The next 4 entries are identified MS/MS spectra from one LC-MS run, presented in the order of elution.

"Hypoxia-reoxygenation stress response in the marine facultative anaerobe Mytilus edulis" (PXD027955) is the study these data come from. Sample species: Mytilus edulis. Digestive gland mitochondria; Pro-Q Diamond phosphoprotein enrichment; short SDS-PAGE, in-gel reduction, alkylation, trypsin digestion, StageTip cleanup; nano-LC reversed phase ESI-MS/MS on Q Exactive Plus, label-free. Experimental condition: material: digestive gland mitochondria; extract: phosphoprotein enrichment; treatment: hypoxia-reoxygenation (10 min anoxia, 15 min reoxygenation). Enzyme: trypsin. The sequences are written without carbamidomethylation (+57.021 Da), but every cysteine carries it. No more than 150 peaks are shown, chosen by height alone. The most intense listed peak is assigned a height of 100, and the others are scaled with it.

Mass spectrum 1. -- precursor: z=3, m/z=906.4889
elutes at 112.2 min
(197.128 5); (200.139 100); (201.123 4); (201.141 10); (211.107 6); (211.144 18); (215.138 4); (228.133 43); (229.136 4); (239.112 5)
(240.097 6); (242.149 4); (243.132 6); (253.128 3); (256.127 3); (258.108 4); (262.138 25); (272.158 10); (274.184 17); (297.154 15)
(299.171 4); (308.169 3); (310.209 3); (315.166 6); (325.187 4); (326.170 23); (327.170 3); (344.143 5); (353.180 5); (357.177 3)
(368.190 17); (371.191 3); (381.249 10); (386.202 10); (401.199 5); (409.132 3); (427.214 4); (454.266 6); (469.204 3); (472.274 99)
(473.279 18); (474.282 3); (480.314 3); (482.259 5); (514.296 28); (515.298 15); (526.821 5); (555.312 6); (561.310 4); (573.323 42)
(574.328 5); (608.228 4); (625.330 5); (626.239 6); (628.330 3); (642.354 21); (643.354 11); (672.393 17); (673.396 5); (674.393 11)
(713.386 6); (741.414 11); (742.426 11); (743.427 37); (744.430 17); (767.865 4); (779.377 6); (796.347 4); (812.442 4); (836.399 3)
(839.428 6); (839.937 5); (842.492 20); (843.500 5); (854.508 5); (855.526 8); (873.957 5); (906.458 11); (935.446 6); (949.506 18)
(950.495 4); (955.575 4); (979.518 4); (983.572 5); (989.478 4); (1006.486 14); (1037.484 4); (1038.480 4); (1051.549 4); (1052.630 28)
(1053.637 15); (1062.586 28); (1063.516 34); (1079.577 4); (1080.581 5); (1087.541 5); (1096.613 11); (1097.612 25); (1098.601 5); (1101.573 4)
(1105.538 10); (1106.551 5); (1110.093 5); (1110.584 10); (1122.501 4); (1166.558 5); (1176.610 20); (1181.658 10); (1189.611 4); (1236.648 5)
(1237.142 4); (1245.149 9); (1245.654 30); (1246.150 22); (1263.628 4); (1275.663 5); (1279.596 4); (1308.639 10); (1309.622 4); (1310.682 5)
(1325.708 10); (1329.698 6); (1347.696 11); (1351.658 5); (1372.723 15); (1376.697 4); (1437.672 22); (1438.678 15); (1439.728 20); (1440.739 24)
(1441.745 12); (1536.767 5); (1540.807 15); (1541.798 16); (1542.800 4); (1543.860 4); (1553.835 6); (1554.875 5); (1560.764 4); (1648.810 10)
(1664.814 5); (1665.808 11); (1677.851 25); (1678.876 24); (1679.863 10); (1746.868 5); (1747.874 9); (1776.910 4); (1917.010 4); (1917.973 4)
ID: NISALELQAVHTEEEPLVAVTPIDK with an M+1 precursor
Chance of being right: 98%
Protein: Uncharacterized protein (MEDL_55294, A0A8S3UKD8)
Peak annotations:
| m/z | ion |
|---|---|
| 262.14 | y2 |
| 472.27 | y4 |
| 573.32 | y5 |
| 672.39 | y6 |
| 743.43 | y7 |
| 842.49 | y8 |
| 955.58 | y9 |
| 1052.63 | y10 |
| 526.82 | y10(2+) |
| 1181.66 | y11 |
| 1540.81 | y14 |
| 1677.85 | y15 |
| 839.43 | y15(2+) |
| 1776.91 | y16 |
| 1245.15 | y23(2+) |
| 228.13 | b2 |
| 315.17 | b3 |
| 386.20 | b4 |
| 628.33 | b6 |
| 741.41 | b7 |
| 1664.81 | b15 |
| 454.27 | y4-H2O |
| 555.31 | y5-H2O |
| 979.52 | y18-H2O(2+) |
| 1236.65 | y23-NH3(2+) |
| 211.11 | b2-NH3 |
| 297.15 | b3-H2O |
| 368.19 | b4-H2O |
| 482.26 | b5-NH3 |
| 200.14 | a2 |
| 201.12 | int. IS |
| 211.14 | int. PL |
| 215.14 | int. LE-CO |
| 239.11 | int. HT |
| 242.15 | int. LQ |
| 243.13 | int. LE |
| 272.16 | int. ISA |
| 299.17 | int. QAV |
| 308.17 | int. AVH |
| 310.21 | int. PLV |
| 326.17 | int. PID |
| 353.18 | int. ELQ-H2O |
| 371.19 | int. ELQ |
| 381.25 | int. PLVA |
| 401.20 | int. SALE |
| 427.21 | int. TPID |
| 480.31 | int. PLVAV |
| 201.14 | a2 13C |
| 229.14 | b2 13C |
| 327.17 | int. PID 13C |
| 473.28 | y4 13C |
| 474.28 | y4 13C2 |
| 574.33 | y5 13C |
| 673.40 | y6 13C |
| 744.43 | y7 13C |
| 839.94 | y15(2+) 13C |
| 843.50 | y8 13C |
| 1053.64 | y10 13C |
| 1237.14 | y23-NH3(2+) 13C |
| 1245.65 | y23(2+) 13C |
| 1246.15 | y23(2+) 13C2 |
| 1541.80 | y14 13C |
| 1542.80 | y14 13C2 |
| 1665.81 | b15 13C |

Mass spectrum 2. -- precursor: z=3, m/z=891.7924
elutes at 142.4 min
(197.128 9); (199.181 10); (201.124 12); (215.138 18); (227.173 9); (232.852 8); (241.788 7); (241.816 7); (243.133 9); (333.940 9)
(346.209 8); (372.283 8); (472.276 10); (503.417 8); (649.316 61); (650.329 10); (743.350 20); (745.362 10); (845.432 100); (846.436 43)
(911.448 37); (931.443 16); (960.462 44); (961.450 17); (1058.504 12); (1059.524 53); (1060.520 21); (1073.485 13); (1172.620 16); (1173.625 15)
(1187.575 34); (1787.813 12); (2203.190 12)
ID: ILGDTNEPAFQIEAIVDPVSSEAQK with an M+2 precursor
Chance of being right: 90%
Protein: HUGT (MEDL_42538, A0A8S3T7P7)
Peak annotations:
| m/z | ion |
|---|---|
| 346.21 | y3 |
| 649.32 | y6 |
| 845.43 | y8 |
| 960.46 | y9 |
| 1059.52 | y10 |
| 1172.62 | y11 |
| 227.17 | b2 |
| 743.35 | b7 |
| 911.45 | b9 |
| 1058.50 | b10 |
| 199.18 | a2 |
| 197.13 | int. PV |
| 215.14 | int. IE-CO |
| 243.13 | int. IE |
| 846.44 | y8 13C |
| 1060.52 | y10 13C |
| 1173.63 | y11 13C |

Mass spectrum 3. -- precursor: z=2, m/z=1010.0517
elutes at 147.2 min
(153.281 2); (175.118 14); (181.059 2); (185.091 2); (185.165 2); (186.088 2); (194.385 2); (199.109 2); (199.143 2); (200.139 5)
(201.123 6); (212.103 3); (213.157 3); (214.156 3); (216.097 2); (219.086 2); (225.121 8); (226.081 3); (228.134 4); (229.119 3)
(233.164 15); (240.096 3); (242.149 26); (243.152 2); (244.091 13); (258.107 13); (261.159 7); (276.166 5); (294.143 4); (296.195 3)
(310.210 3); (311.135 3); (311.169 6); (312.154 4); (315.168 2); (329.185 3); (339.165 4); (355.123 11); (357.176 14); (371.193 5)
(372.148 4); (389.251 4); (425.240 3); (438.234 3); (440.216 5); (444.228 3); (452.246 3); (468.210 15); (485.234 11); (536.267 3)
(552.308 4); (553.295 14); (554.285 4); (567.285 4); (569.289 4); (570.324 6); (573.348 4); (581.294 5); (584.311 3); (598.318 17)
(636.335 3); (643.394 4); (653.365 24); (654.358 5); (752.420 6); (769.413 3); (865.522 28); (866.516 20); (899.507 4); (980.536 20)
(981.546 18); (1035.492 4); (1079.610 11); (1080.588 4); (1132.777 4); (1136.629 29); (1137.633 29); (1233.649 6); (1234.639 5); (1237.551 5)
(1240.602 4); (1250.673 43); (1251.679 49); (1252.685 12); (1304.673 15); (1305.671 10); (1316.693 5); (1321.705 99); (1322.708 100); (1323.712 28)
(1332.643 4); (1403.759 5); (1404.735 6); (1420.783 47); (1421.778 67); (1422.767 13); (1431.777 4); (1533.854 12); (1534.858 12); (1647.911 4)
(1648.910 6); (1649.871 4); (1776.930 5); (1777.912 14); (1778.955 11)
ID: LQENLVANGVDLVTYLTR with an M+1 precursor
Chance of being right: 99%
Protein: V-type proton ATPase subunit C (MEDL_39104, A0A8S3T543)
Peak annotations:
| m/z | ion |
|---|---|
| 175.12 | y1 |
| 276.17 | y2 |
| 389.25 | y3 |
| 552.31 | y4 |
| 653.37 | y5 |
| 752.42 | y6 |
| 865.52 | y7 |
| 980.54 | y8 |
| 1079.61 | y9 |
| 1136.63 | y10 |
| 1250.67 | y11 |
| 1321.71 | y12 |
| 1420.78 | y13 |
| 1533.85 | y14 |
| 1647.91 | y15 |
| 1776.93 | y16 |
| 242.15 | b2 |
| 371.19 | b3 |
| 485.23 | b4 |
| 598.32 | b5 |
| 636.34 | y5-NH3 |
| 1233.65 | y11-NH3 |
| 1304.67 | y12-NH3 |
| 1403.76 | y13-NH3 |
| 225.12 | b2-NH3 |
| 468.21 | b4-NH3 |
| 581.29 | b5-NH3 |
| 214.16 | a2 |
| 570.32 | a5 |
| 185.17 | int. LV-CO |
| 186.09 | int. AN |
| 200.14 | int. NL-CO |
| 201.12 | int. VT |
| 213.16 | int. LV |
| 216.10 | int. EN-CO |
| 226.08 | int. EN-H2O |
| 228.13 | int. NL |
| 229.12 | int. DL |
| 240.10 | int. QE-H2O |
| 244.09 | int. EN |
| 258.11 | int. QE |
| 339.17 | int. ENL-H2O |
| 357.18 | int. ENL |
| 372.15 | int. QEN |
| 243.15 | b2 13C |
| 981.55 | y8 13C |
| 1137.63 | y10 13C |
| 1251.68 | y11 13C |
| 1252.69 | y11 13C2 |
| 1305.67 | y12-NH3 13C |
| 1322.71 | y12 13C |
| 1323.71 | y12 13C2 |
| 1421.78 | y13 13C |
| 1534.86 | y14 13C |
| 1648.91 | y15 13C |

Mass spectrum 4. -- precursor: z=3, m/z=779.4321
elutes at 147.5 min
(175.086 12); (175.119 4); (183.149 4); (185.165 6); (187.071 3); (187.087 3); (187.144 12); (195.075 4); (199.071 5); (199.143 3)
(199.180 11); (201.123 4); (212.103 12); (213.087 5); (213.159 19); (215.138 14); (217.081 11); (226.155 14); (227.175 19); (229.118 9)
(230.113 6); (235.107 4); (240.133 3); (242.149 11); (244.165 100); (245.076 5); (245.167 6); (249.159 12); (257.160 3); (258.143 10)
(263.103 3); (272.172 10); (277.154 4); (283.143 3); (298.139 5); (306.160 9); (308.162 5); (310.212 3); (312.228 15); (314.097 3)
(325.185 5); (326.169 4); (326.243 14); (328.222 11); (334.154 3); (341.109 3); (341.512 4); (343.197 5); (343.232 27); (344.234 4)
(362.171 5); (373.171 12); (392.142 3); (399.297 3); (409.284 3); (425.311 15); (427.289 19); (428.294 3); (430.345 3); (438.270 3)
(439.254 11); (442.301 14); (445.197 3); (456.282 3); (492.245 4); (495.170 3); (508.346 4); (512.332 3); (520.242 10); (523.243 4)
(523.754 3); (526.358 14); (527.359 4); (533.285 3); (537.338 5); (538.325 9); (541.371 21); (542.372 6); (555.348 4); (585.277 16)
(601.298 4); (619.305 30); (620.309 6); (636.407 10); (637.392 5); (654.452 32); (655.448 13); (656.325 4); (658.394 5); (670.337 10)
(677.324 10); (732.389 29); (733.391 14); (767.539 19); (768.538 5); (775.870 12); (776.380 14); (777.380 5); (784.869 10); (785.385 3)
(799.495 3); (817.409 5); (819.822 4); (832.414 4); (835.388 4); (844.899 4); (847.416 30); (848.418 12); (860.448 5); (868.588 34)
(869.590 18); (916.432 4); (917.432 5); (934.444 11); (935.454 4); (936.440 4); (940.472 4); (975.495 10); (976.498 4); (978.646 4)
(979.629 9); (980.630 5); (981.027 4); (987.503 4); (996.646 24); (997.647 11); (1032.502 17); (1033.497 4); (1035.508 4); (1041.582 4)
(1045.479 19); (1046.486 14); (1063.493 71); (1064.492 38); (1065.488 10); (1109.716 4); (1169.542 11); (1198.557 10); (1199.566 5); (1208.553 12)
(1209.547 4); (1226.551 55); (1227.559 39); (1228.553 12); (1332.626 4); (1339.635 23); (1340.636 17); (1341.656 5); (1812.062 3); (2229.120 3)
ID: KEDFVLDSEYLQTLLVVVPK with an M+1 precursor
Chance of being right: 99%
Protein: V-type proton ATPase subunit C (MEDL_39104, A0A8S3T543)
Peak annotations:
| m/z | ion |
|---|---|
| 244.17 | y2 |
| 343.23 | y3 |
| 442.30 | y4 |
| 541.37 | y5 |
| 654.45 | y6 |
| 767.54 | y7 |
| 868.59 | y8 |
| 996.65 | y9 |
| 1109.72 | y10 |
| 258.14 | b2 |
| 373.17 | b3 |
| 187.09 | b3(2+) |
| 520.24 | b4 |
| 619.31 | b5 |
| 732.39 | b6 |
| 847.42 | b7 |
| 934.44 | b8 |
| 1063.49 | b9 |
| 1226.55 | b10 |
| 1339.64 | b11 |
| 784.87 | b13(2+) |
| 226.16 | y2-H2O |
| 979.63 | y9-NH3 |
| 240.13 | b2-H2O |
| 601.30 | b5-H2O |
| 916.43 | b8-H2O |
| 917.43 | b8-NH3 |
| 1045.48 | b9-H2O |
| 523.24 | b9-H2O(2+) |
| 1208.55 | b10-H2O |
| 775.87 | b13-H2O(2+) |
| 832.41 | b14-H2O(2+) |
| 492.25 | a4 |
| 1198.56 | a10 |
| 185.17 | int. VL-CO |
| 187.14 | int. TL-CO |
| 199.07 | int. SE-H2O |
| 199.14 | int. VV |
| 199.18 | int. LL-CO |
| 201.12 | int. LD-CO |
| 212.10 | int. QT-H2O |
| 213.16 | int. VL |
| 215.14 | int. TL |
| 217.08 | int. SE |
| 227.18 | int. LL |
| 229.12 | int. LD |
| 230.11 | int. QT |
| 235.11 | int. DF-CO |
| 242.15 | int. LQ |
| 245.08 | int. ED |
| 249.16 | int. YL-CO |
| 263.10 | int. DF |
| 277.15 | int. YL |
| 310.21 | int. TLL-H2O |
| 312.23 | int. LVV |
| 325.19 | int. LQT-H2O |
| 326.24 | int. LLV |
| 328.22 | int. TLL |
| 343.20 | int. LQT |
| 362.17 | int. DFV |
| 392.14 | int. EDF |
| 425.31 | int. LLVV |
| 427.29 | int. TLLV |
| 456.28 | int. LQTL |
| 495.17 | int. DSEY |
| 245.17 | y2 13C |
| 344.23 | y3 13C |
| 428.29 | int. TLLV 13C |
| 542.37 | y5 13C |
| 620.31 | b5 13C |
| 733.39 | b6 13C |
| 768.54 | y7 13C |
| 848.42 | b7 13C |
| 869.59 | y8 13C |
| 935.45 | b8 13C |
| 980.63 | y9-NH3 13C |
| 997.65 | y9 13C |
| 1046.49 | b9-H2O 13C |
| 1064.49 | b9 13C |
| 1065.49 | b9 13C2 |
| 1199.57 | a10 13C |
| 1209.55 | b10-H2O 13C |
| 1227.56 | b10 13C |
| 1228.55 | b10 13C2 |
| 1340.64 | b11 13C |